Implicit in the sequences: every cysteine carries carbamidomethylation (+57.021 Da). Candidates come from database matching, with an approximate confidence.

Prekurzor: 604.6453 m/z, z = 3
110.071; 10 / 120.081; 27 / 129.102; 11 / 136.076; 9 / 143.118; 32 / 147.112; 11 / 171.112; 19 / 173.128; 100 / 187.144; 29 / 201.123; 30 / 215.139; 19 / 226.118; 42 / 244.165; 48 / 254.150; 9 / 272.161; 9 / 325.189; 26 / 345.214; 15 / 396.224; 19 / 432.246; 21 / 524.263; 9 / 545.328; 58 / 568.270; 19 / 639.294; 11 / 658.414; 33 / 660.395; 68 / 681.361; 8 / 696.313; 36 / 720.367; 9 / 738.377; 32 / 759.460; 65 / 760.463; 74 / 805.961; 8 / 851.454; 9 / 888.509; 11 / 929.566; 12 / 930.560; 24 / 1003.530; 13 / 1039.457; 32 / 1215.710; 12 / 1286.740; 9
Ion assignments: 147.112: y1 +K | 660.395: y6 | 888.509: y8 +DI | 1003.530: y9 +D | 524.263: b4 | 639.294: b5 +N[Deamidated] | 696.313: b6 +G | 1039.457: b9 +LDD | 129.102: y1-H2O | 110.071: immonium H
Match: HCLLN[Deamidated]GLDDIGLTLEK (almost certain, 98%)
Mods: deamidation on N5
Molecular formula: C78H130N20O27S
Precursor mass error: +0.3 ppm
Matched intensity: 20%
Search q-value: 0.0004
Neutral mass: 1810.914 Da
Residues the ladder does not order: H1-L4, G11-E15

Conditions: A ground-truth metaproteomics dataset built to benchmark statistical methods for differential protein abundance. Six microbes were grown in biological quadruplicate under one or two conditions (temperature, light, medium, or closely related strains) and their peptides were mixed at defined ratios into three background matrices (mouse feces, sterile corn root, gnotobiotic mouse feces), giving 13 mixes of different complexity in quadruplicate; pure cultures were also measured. Enzyme: trypsin. The mass spectrometer used was Orbitrap Exploris 480, with HCD as the fragmentation method.